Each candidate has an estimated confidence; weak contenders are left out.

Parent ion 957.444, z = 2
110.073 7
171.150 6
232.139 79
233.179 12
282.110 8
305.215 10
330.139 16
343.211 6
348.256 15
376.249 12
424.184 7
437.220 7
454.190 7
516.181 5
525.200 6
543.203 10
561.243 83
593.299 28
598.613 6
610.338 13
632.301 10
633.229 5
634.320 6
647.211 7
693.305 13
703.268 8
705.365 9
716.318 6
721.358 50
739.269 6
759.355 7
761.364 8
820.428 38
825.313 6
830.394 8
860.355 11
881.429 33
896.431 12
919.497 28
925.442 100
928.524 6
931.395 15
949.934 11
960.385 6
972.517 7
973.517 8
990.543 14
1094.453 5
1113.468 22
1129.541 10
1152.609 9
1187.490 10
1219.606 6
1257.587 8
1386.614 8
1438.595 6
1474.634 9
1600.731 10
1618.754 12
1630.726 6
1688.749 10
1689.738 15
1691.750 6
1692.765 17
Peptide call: [+304.2071]-AGC[+57.0215]QVVAPSDMM[+15.9949]DGR
How sure: weak
Also possible: [+304.2071]-AGC[+57.0215]QVVAPSDM[+15.9949]MDGR (weak)
Ion assignments (best match): 925.442 = p-CH4SO^2, 561.243 = y5-CH4SO, 232.139 = y2, 721.358 = b4, 820.428 = b5, 919.497 = b6, 593.299 = b3, 330.139 = y3-NH3, 348.256 = a1, 376.249 = b1, 1618.754 = b13-CH4SO, 860.355 = y8-CH4SO, 305.215 = whole tag, 1474.634 = y14-CH4SO, 1257.587 = y12-CH4SO, 972.517 = b7-H2O, 1094.453 = y10

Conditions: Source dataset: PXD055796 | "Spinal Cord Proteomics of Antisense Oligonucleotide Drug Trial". The sample was prepared from Homo sapiens. The sample: run type: fraction series; material: spinal cord tissue; extract: high-pH reversed-phase peptide fraction; fraction: 58. The digestion used trypsin. MS instrument: Orbitrap Astral | fragmentation: HCD.